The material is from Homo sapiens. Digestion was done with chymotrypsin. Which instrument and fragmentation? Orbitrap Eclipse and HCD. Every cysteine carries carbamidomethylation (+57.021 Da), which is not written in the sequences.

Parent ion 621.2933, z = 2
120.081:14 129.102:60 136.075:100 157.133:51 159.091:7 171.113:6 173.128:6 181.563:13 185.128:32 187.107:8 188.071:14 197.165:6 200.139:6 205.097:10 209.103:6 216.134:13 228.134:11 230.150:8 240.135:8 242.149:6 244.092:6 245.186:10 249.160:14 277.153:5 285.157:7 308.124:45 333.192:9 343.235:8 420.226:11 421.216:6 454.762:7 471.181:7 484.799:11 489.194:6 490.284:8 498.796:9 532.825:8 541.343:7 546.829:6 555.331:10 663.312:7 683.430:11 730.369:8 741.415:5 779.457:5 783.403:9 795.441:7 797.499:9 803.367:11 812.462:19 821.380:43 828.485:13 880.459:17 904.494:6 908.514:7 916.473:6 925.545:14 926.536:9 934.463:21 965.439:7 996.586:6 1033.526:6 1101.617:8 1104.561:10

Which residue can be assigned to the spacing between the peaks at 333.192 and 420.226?
The observed gap, 87.034, agrees with the residue mass of serine (S), 87.032.

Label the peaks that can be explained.
y1 +W 205.097
y2 +K 333.192
y3 +S 420.226
y5 +DQ 663.312
y7 +GT 821.380
y8 +L 934.463
b3 +SGY 308.124
y7-H2O 803.367
immonium Y 136.075
immonium W 159.091

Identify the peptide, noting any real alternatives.
SGYLGTDQSKW (99%)

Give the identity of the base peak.
The m/z 136.075 peak is immonium Y, meaning the immonium ion of tyrosine.

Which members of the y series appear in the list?
y1, y2, y3, y5, y7 and y8.

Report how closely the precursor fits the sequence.
The mass error is -0.3 ppm, as the calculated m/z is 621.2935.

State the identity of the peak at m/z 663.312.
Ion y5 is the peak at m/z 663.312: the last 5 residues (DQSKW), charge 1+.